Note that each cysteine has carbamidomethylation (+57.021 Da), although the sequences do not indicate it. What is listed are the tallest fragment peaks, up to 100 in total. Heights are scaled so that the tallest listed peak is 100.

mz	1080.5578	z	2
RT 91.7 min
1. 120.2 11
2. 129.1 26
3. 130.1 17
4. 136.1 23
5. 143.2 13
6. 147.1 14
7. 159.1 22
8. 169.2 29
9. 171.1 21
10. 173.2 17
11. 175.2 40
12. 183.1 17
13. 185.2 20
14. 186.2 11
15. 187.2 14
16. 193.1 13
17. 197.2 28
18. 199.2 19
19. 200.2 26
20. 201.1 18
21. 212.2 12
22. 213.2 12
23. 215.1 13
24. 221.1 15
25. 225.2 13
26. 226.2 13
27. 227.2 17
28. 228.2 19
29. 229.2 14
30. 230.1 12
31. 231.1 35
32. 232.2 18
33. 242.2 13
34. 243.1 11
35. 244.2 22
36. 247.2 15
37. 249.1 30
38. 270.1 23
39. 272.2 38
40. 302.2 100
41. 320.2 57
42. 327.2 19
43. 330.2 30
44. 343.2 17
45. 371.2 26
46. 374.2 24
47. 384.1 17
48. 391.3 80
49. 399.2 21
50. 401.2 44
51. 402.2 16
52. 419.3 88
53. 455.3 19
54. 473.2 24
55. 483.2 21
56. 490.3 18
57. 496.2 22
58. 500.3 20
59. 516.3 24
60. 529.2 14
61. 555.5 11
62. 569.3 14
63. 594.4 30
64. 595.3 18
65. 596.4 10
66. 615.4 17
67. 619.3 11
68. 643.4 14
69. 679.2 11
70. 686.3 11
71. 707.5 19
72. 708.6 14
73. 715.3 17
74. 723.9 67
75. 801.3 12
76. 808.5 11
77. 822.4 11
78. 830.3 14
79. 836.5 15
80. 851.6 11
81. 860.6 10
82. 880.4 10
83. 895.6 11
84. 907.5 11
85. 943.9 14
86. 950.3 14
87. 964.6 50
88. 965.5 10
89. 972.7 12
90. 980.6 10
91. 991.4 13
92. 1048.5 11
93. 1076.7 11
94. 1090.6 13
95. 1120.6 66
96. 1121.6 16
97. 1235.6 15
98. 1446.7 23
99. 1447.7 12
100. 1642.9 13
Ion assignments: 175.2 y1 +R | 232.2 y2 +G | 594.4 y5 +TFN | 707.5 y6 +I | 836.5 y7 +E | 907.5 y8 +A | 964.6 y9 +G | 1120.6 y11 +GV | 1235.6 y12 +D | 1446.7 y14 +PN | 723.9 y14++ | 1642.9 y16 +PV | 249.1 b2 +FT | 320.2 b3 +A | 419.3 b4 +V | 615.4 b6 +VP | 215.1 y2-NH3 | 231.1 b2-H2O | 302.2 b3-H2O | 401.2 b4-H2O | 500.3 b5-H2O | 221.1 a2 | 391.3 a4 | 490.3 a5 | 402.2 b4-H2O M+1 | 965.5 y9 M+1 | 1121.6 y11 M+1 | 1447.7 y14 M+1
Possible sequences: {"FTAVVPVPNDGVGAEITFNGR": 0.99}
Modifications: none
Precursor error: -0.0 ppm
Share of listed intensity explained: 44%
Cleavages seen: 15 of 20
Organism: Mycolicibacterium smegmatis
Neutral mass: 2159.101 Da
Order taken from the database: F1-T2, P8-N9, G11-V12, T17-N19

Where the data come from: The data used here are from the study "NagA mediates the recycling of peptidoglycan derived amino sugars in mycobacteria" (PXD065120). Taxon: Mycolicibacterium smegmatis. Conditions of this sample: material: whole cells; medium: Middlebrook 7H9; time: mid-exponential phase (OD600 0.8); genotype: nagA deletion mutant. Digest: trypsin. Data acquired on Orbitrap Fusion. Fragment tolerance: 0.5 m/z.